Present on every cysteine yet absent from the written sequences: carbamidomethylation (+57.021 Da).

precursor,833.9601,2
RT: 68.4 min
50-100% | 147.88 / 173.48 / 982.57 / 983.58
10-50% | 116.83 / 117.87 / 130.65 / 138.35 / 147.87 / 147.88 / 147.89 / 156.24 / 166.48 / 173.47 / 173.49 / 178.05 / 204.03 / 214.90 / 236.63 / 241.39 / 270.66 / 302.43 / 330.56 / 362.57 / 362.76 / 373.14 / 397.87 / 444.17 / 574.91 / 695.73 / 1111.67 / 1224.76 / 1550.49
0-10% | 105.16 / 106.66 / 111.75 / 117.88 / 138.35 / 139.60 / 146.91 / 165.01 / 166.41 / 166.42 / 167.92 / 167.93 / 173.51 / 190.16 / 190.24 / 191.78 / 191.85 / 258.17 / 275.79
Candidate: DDAAAIKPGQEIALVR
ID confidence: tentative, 60%
Precursor neutral mass: 1665.906 Da
Peak annotations: b4 at 373.14 | b5 at 444.17 | y9 at 982.57

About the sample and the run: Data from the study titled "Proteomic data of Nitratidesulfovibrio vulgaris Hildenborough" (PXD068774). The sample was sourced from Nitratidesulfovibrio vulgaris str. Hildenborough. Sample conditions: strain: Hildenborough DSM 644; material: whole cell pellet; treatment: no sulfamethoxazole; dose: 0 µM; medium: hydrogen, acetate, sulfate; time: day 31, late stationary phase; extract: tryptic digest of crude extract. The protein sample was treated with trypsin for digestion. The instrument in this experiment was Orbitrap Fusion; ions were fragmented by HCD.